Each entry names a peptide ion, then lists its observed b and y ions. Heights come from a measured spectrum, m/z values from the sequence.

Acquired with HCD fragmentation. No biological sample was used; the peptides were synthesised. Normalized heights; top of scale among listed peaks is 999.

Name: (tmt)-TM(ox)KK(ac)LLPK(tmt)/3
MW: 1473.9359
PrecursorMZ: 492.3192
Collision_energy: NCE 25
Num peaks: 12
237.168 70 y2 2+
293.710 20 y3 2+
303.678 10 b3 2+
376.276 60 y1
388.731 260 b4 2+
445.273 360 b5 2+
473.328 999 y2
501.815 220 b6 2+
586.413 190 y3
606.348 30 b3
699.497 50 y4
776.454 10 b4

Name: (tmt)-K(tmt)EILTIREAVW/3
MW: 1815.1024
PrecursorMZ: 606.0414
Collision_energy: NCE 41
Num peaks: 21
205.097 361 y1
294.218 170 b1 2+
304.166 117 y2
358.739 957 b2 2+
415.281 414 b3 2+
471.823 595 b4 2+
522.347 999 b5 2+
578.889 308 b6 2+
656.939 64 b7 2+
660.346 117 y5
716.471 138 b2
721.461 138 b8 2+
756.979 85 b9 2+
773.430 149 y6
874.478 298 y7
942.639 85 b4
987.562 425 y8
1043.687 85 b5
1100.646 298 y9
1156.771 64 b6
1229.689 266 y10

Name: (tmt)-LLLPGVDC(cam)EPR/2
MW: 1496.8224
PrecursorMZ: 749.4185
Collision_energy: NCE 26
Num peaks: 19
175.119 30 y1
272.172 739 y2
343.254 370 b1
456.338 420 b2
465.211 20 y8 2+
561.245 719 y4
569.422 999 b3
666.475 20 b4
676.272 30 y5
723.497 20 b5
822.565 50 b6
832.362 30 y7
929.415 919 y8
937.592 490 b7
1042.499 250 y9
1097.623 30 b8
1155.583 270 y10
1226.665 460 b9
1323.718 20 b10

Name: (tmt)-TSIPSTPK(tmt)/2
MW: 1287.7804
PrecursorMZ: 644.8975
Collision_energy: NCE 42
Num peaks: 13
331.218 260 b1
376.276 150 y1
418.250 969 b2
473.328 999 y2
531.334 500 b3
574.376 120 y3
628.387 20 b4
661.408 80 y4
715.419 90 b5
758.461 649 y5
816.466 80 b6
871.545 20 y6
958.577 30 y7

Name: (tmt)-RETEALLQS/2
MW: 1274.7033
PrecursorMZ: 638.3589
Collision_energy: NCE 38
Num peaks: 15
106.050 50 y1
234.108 180 y2
347.193 30 y3
373.206 250 b4 2+
386.271 60 b1
408.724 539 b5 2+
465.266 999 b6 2+
515.314 20 b2
521.808 639 b7 2+
585.838 450 b8 2+
616.362 30 b3
745.404 140 b4
816.441 330 b5
929.525 539 b6
1042.609 260 b7